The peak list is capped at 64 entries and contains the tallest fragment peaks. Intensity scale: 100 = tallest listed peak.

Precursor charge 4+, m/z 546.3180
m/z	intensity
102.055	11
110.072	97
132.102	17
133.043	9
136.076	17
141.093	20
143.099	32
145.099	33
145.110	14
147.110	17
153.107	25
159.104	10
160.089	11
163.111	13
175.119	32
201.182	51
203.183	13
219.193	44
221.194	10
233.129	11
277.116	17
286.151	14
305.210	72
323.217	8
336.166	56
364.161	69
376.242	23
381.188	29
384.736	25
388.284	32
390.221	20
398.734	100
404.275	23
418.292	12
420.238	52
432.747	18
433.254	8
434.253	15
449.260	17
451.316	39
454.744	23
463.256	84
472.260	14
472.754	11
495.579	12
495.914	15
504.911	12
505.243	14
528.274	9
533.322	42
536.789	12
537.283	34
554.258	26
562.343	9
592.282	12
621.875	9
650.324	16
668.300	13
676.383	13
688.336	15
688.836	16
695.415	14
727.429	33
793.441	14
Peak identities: 451.316 -> y1 | 621.875 -> y5^2+ | 695.415 -> y6^2+ | 420.238 -> b1 | 533.322 -> b2 | 793.441 -> b4 | 102.055 -> imm E | 136.076 -> imm Y | 305.210 -> cleaved tag
Best hit: [iTRAQ8plex]-DIPYFEETK[iTRAQ8plex]K[iTRAQ8plex]
How sure: 0.90
Next best: none found
Mods: an iTRAQ 8-plex tag on the N-terminus, an iTRAQ 8-plex tag on K9 and an iTRAQ 8-plex tag on K10
Formula: C80[13C]21H160N21[15N]3O28
Monoisotopic mass: 2181.2449 Da
Intensity explained: 17%
Bond coverage: 5 of 9
Protein: Very-long-chain (3R)-3-hydroxyacyl-CoA dehydratase (C7M84_023929, A0A3R7PUF3)
Residues: 305-314
Protein's organism: Penaeus vannamei

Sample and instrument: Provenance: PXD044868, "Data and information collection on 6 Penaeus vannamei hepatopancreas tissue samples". Sampled organism(s): Penaeus vannamei. Recorded for this sample: material: hepatopancreas; treatment: white spot syndrome virus infection; time: 12 h post infection. Digestion: trypsin. The instrument was Q Exactive HF.